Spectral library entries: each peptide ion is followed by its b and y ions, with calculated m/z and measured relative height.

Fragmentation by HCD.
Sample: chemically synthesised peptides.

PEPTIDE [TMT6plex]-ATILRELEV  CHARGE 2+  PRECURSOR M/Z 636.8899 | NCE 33
mz:118.086 int:30 y1, mz:247.129 int:50 y2
mz:301.207 int:250 b1, mz:392.766 int:250 b5++
mz:402.255 int:110 b2, mz:457.287 int:200 b6++
mz:513.829 int:200 b7++, mz:515.339 int:240 b3
mz:578.350 int:1000 b8++, mz:628.423 int:280 b4
mz:645.357 int:40 y5, mz:758.441 int:70 y6
mz:871.525 int:70 y7, mz:972.572 int:220 y8

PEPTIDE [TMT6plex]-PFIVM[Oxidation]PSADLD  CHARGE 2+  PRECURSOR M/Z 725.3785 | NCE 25
mz:247.129 int:160 y2, mz:362.156 int:60 y3
mz:474.291 int:30 b2, mz:587.375 int:130 b3
mz:617.278 int:270 y6, mz:686.444 int:250 b4
mz:833.479 int:1000 b5, mz:1017.564 int:70 b7
mz:1088.601 int:80 b8, mz:1203.628 int:210 b9

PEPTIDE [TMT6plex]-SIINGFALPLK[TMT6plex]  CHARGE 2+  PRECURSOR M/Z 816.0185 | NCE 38
mz:317.202 int:380 b1, mz:376.276 int:400 y1
mz:430.286 int:450 b2, mz:489.360 int:40 y2
mz:543.370 int:260 b3, mz:586.413 int:1000 y3
mz:657.413 int:170 b4, mz:699.497 int:180 y4
mz:714.435 int:150 b5, mz:770.534 int:110 y5
mz:861.503 int:210 b6, mz:917.602 int:30 y6
mz:932.540 int:340 b7, mz:974.624 int:110 y7
mz:1045.624 int:240 b8, mz:1088.667 int:80 y8
mz:1201.751 int:40 y9, mz:1255.761 int:20 b10

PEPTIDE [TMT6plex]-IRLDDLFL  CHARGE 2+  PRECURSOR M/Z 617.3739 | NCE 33
mz:132.102 int:50 y1, mz:279.170 int:170 y2
mz:364.237 int:340 b4++, mz:421.750 int:1000 b5++
mz:478.292 int:260 b6++, mz:499.355 int:10 b2
mz:551.827 int:590 b7++, mz:727.466 int:10 b4
mz:842.493 int:90 b5, mz:955.577 int:90 b6
mz:1102.646 int:30 b7

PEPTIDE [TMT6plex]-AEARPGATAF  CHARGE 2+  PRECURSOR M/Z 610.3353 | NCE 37
mz:166.086 int:734 y1, mz:237.123 int:516 y2
mz:301.207 int:562 b1, mz:338.171 int:78 y3
mz:377.724 int:31 b5++, mz:406.235 int:156 b6++
mz:430.250 int:1000 b2, mz:441.753 int:188 b7++
mz:492.277 int:625 b8++, mz:501.287 int:812 b3
mz:527.796 int:562 b9++, mz:563.282 int:734 y6
mz:657.388 int:172 b4, mz:719.383 int:78 y7
mz:790.421 int:906 y8, mz:811.462 int:16 b6
mz:882.500 int:31 b7, mz:919.463 int:312 y9
mz:983.547 int:31 b8, mz:1054.584 int:31 b9

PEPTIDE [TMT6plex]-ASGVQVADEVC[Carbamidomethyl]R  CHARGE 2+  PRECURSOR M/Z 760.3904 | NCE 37
mz:175.119 int:500 y1, mz:301.207 int:500 b1
mz:335.150 int:130 y2, mz:388.239 int:210 b2
mz:434.218 int:310 y3, mz:445.261 int:330 b3
mz:544.329 int:460 b4, mz:563.261 int:1000 y4
mz:672.388 int:790 b5, mz:678.288 int:90 y5
mz:749.325 int:150 y6, mz:771.456 int:280 b6
mz:842.493 int:160 b7, mz:848.393 int:110 y7
mz:957.520 int:490 b8, mz:976.452 int:130 y8
mz:1075.520 int:70 y9, mz:1086.563 int:290 b9
mz:1132.542 int:140 y10, mz:1185.631 int:60 b10
mz:1219.574 int:250 y11, mz:1345.662 int:110 b11

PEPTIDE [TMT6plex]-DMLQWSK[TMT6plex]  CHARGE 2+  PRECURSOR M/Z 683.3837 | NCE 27
mz:345.197 int:1000 b1, mz:376.276 int:500 y1
mz:463.308 int:860 y2, mz:476.238 int:590 b2
mz:589.322 int:680 b3, mz:649.387 int:980 y3
mz:717.380 int:900 b4, mz:777.446 int:590 y4
mz:890.530 int:390 y5, mz:903.460 int:340 b5
mz:990.492 int:180 b6, mz:1021.570 int:390 y6

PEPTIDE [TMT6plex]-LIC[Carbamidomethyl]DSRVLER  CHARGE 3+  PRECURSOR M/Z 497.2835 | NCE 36
mz:175.119 int:150 y1, mz:304.162 int:20 y2
mz:343.254 int:90 b1, mz:380.227 int:1000 y6++
mz:417.246 int:60 y3, mz:456.338 int:80 b2
mz:487.768 int:40 b6++, mz:516.314 int:110 y4
mz:537.302 int:20 b7++, mz:574.298 int:30 y9++
mz:593.844 int:30 b8++, mz:616.369 int:30 b3
mz:658.366 int:70 b9++, mz:731.396 int:390 b4
mz:818.428 int:10 b5

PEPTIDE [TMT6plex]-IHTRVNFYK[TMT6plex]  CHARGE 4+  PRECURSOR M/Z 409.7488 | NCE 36
mz:240.660 int:40 b2++, mz:246.492 int:30 b4+++
mz:291.184 int:10 b3++, mz:317.529 int:60 b6+++
mz:343.254 int:140 b1, mz:369.235 int:150 b4++
mz:376.276 int:1000 y1, mz:418.769 int:50 b5++
mz:475.790 int:750 b6++, mz:480.313 int:40 b2
mz:528.314 int:10 y6++, mz:539.339 int:250 y2
mz:549.325 int:60 b7++, mz:578.837 int:60 y7++
mz:581.361 int:20 b3, mz:686.407 int:10 y3
mz:950.573 int:20 b6

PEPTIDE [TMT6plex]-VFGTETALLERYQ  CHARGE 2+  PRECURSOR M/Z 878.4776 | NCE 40
mz:147.076 int:350 y1, mz:310.140 int:190 y2
mz:329.239 int:1000 b1, mz:466.241 int:310 y3
mz:476.307 int:250 b2, mz:533.328 int:170 b3
mz:595.283 int:80 y4, mz:634.376 int:150 b4
mz:708.367 int:80 y5, mz:763.419 int:250 b5
mz:821.452 int:80 y6, mz:864.466 int:230 b6
mz:892.489 int:110 y7, mz:935.504 int:240 b7
mz:993.536 int:90 y8, mz:1048.588 int:120 b8
mz:1280.648 int:60 y11, mz:1427.717 int:120 y12

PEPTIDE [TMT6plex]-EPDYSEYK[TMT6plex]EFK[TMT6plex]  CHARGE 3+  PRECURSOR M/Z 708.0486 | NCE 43
mz:359.213 int:1000 b1, mz:376.276 int:319 y1
mz:456.266 int:32 b2, mz:505.326 int:53 y4++
mz:523.344 int:266 y2, mz:571.292 int:394 b3
mz:586.858 int:74 y5++, mz:651.379 int:32 y6++
mz:652.387 int:192 y3, mz:694.895 int:32 y7++
mz:734.356 int:53 b4, mz:735.879 int:21 b8++
mz:776.427 int:85 y8++, mz:800.401 int:21 b9++
mz:821.388 int:43 b5, mz:882.466 int:85 y10++
mz:950.430 int:64 b6, mz:1009.645 int:21 y4
mz:1113.494 int:32 b7

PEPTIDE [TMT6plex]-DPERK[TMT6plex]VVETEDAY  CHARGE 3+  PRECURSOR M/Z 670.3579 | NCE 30
mz:182.081 int:350 y1, mz:253.118 int:100 y2
mz:345.197 int:1000 b1, mz:542.829 int:25 b5++
mz:571.292 int:50 b3, mz:706.419 int:50 b8++
mz:719.891 int:50 y10++, mz:756.943 int:25 b9++
mz:821.464 int:75 b10++, mz:832.938 int:825 y12++
mz:878.978 int:400 b11++, mz:914.496 int:150 b12++

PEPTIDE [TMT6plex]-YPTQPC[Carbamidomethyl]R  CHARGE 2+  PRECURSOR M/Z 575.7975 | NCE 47
mz:175.119 int:616 y1, mz:335.150 int:20 y2
mz:393.234 int:1000 b1, mz:432.202 int:364 y3
mz:490.286 int:81 b2, mz:560.261 int:61 y4
mz:591.334 int:192 b3, mz:661.309 int:81 y5
mz:719.393 int:121 b4, mz:758.361 int:414 y6

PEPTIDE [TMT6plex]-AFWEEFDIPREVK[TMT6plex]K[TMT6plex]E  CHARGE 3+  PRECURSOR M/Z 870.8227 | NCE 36
mz:148.060 int:10 y1, mz:301.207 int:270 b1
mz:448.276 int:210 b2, mz:505.318 int:30 y2
mz:623.898 int:20 y6++, mz:634.355 int:90 b3
mz:672.424 int:160 y7++, mz:728.966 int:1000 y8++
mz:760.890 int:20 b10++, mz:763.398 int:110 b4
mz:786.480 int:20 y9++, mz:825.412 int:20 b11++
mz:860.014 int:130 y10++, mz:892.440 int:90 b5
mz:924.535 int:60 y11++, mz:989.057 int:50 y12++
mz:1039.509 int:20 b6, mz:1082.096 int:90 y13++
mz:1154.536 int:290 b7, mz:1267.620 int:20 b8
mz:1343.841 int:20 y7